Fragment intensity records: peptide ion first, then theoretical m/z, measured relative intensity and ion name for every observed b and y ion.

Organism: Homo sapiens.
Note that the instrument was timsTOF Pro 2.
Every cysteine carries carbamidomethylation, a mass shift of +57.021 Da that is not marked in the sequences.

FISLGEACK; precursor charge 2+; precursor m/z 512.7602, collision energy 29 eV
261.160 <73>[b2] 307.143 <36>[y2] 348.192 <38>[b3] 378.181 <40>[y3] 461.276 <44>[b4]
507.223 <31>[y4] 564.245 <41>[y5] 677.329 <43>[y6] 718.377 <50>[b7] 764.361 <100>[y7]
877.445 <23>[y8]

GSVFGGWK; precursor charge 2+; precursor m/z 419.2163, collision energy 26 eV
333.192 <9>[y2] 390.214 <37>[y3] 447.235 <22>[y4] 594.303 <100>[y5] 693.372 <16>[y6]
780.404 <12>[y7]

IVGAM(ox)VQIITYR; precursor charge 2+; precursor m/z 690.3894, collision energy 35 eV
213.160 <30>[b2] 270.181 <18>[b3] 338.182 <17>[y2] 341.218 <31>[b4] 439.230 <45>[y3]
552.314 <48>[y4] 587.322 <19>[b6] 665.398 <100>[y5] 715.381 <32>[b7] 793.457 <25>[y6]
828.465 <20>[b8] 892.525 <38>[y7] 1039.560 <15>[y8] 1042.597 <8>[b10] 1110.598 <32>[y9]
1167.619 <37>[y10]

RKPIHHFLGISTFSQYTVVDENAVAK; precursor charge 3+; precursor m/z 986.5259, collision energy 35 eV
317.218 <100>[y3] 543.820 <77>[b9(2+)] 632.399 <4>[b5] 746.368 <33>[y7] 767.936 <49>[b13(2+)]
845.436 <64>[y8] 957.013 <47>[b16(2+)] 1007.536 <51>[b17(2+)] 1045.552 <62>[y10] 1086.632 <38>[b9]
1164.118 <70>[b20(2+)] 1232.119 <44>[y22(2+)]

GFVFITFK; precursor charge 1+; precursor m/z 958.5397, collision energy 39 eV
395.229 <96>[y3] 451.234 <78>[b4] 508.313 <62>[y4] 655.381 <100>[y5] 665.366 <95>[b6]
754.450 <56>[y6]

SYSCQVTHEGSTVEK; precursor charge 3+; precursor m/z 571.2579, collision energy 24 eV
251.103 <19>[b2] 276.155 <11>[y2] 338.135 <12>[b3] 375.224 <6>[y3] 494.241 <9>[y9(2+)]
543.775 <16>[y10(2+)] 563.304 <6>[y5] 607.804 <15>[y11(2+)] 620.325 <9>[y6] 626.224 <9>[b5]
669.275 <7>[b12(2+)] 687.820 <19>[y12(2+)] 718.809 <10>[b13(2+)] 725.292 <13>[b6] 731.336 <100>[y13(2+)]
749.368 <9>[y7] 783.330 <11>[b14(2+)] 812.867 <10>[y14(2+)] 826.340 <14>[b7] 886.427 <8>[y8]
987.474 <8>[y9] 1086.543 <6>[y10]

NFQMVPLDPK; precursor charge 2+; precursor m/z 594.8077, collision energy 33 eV
244.166 <63>[y2] 359.193 <62>[y3] 390.177 <59>[b3] 521.218 <55>[b4] 569.329 <100>[y5]
620.286 <55>[b5] 668.398 <41>[y6] 799.438 <63>[y7] 927.497 <54>[y8]

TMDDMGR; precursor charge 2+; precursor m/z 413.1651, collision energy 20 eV
232.140 <16>[y2] 233.095 <31>[b2] 348.122 <20>[b3] 363.181 <18>[y3] 463.149 <9>[b4]
478.208 <19>[y4] 593.235 <100>[y5] 594.190 <13>[b5] 724.275 <12>[y6]

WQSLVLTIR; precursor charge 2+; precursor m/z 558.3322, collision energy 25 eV
315.145 <74>[b2] 389.251 <40>[y3] 402.177 <52>[b3] 502.335 <28>[y4] 515.261 <48>[b4]
601.403 <46>[y5] 614.330 <49>[b5] 714.487 <41>[y6] 727.414 <51>[b6] 801.519 <100>[y7]
929.578 <48>[y8]

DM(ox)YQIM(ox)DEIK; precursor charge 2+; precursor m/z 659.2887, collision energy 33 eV
504.266 <71>[y4] 554.192 <96>[b4] 651.302 <62>[y5] 764.386 <38>[y6] 892.444 <45>[y7]
1055.508 <100>[y8]

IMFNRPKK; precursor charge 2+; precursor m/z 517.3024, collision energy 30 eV
245.132 <79>[b2] 275.208 <100>[y2] 372.261 <45>[y3] 528.362 <32>[y4] 642.405 <59>[y5]
662.344 <61>[b5] 759.397 <44>[b6] 789.473 <71>[y6] 887.492 <24>[b7] 920.513 <82>[y7]

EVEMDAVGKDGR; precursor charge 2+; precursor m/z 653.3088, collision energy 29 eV
232.140 <79>[y2] 489.201 <88>[b4] 532.284 <37>[y5] 604.228 <60>[b5] 631.352 <90>[y6]
675.265 <100>[b6] 702.389 <45>[y7] 817.416 <81>[y8] 948.457 <54>[y9] 1074.477 <44>[b10]
1077.499 <41>[y10]

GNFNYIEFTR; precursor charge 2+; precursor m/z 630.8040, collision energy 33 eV
276.167 <50>[y2] 423.235 <47>[y3] 433.183 <37>[b4] 552.278 <51>[y4] 596.246 <48>[b5]
665.362 <100>[y5] 828.425 <82>[y6] 942.468 <59>[y7] 1089.536 <12>[y8]